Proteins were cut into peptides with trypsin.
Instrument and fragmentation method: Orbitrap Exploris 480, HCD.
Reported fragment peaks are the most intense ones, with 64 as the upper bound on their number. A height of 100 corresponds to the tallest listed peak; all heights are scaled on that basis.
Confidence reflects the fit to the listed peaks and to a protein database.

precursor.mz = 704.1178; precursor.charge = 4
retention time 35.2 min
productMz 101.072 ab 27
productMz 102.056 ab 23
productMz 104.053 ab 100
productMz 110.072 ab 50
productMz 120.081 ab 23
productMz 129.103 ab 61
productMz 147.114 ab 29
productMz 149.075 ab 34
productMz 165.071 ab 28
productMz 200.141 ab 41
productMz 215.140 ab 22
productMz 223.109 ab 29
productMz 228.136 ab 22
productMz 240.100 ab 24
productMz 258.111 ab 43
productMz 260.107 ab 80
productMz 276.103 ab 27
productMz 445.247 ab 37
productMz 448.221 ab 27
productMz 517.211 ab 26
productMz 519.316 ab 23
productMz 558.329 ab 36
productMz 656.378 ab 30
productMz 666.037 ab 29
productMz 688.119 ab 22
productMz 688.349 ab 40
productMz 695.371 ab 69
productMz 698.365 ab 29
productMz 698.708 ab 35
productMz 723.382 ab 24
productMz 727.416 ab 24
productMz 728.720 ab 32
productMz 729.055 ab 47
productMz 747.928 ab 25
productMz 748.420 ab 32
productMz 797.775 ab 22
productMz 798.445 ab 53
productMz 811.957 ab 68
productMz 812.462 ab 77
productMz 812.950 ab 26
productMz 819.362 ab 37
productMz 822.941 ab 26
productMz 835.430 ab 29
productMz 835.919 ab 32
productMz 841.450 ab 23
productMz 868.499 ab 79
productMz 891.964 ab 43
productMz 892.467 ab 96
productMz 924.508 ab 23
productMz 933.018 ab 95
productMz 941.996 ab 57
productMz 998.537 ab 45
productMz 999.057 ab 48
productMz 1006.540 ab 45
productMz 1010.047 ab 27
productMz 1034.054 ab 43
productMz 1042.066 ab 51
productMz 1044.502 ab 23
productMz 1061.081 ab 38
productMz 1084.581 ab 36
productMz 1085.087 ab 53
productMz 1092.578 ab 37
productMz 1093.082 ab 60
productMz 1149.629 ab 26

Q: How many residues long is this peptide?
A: Residue count: 25.

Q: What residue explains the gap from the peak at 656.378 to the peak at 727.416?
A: Subtraction gives 71.038, which matches the residue mass of alanine (A) (71.037).

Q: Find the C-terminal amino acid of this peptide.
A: K (lysine).

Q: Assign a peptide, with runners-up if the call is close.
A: MQEQITAM(ox)ELQNLREAIAAHTLSAK - 95%

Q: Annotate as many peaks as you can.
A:
y1	147.114
y5	519.316
y6	656.378
y7	727.416
y8	798.445
y14(2+)	747.928
y15(2+)	811.957
y16(2+)	868.499
y17(2+)	933.018
y18(2+)	1006.540
y19(2+)	1042.066
y20(2+)	1092.578
y20(3+)	728.720
b2	260.107
b4	517.211
y1-H2O	129.103
y2-H2O	200.141
y17-NH3(2+)	924.508
p-CH4SO(4+)	688.119
imm(Q)	101.072
imm(E)	102.056
imm(M)	104.053
imm(H)	110.072
y20(3+) 13C	729.055
y15(2+) 13C	812.462
y20(2+) 13C	1093.082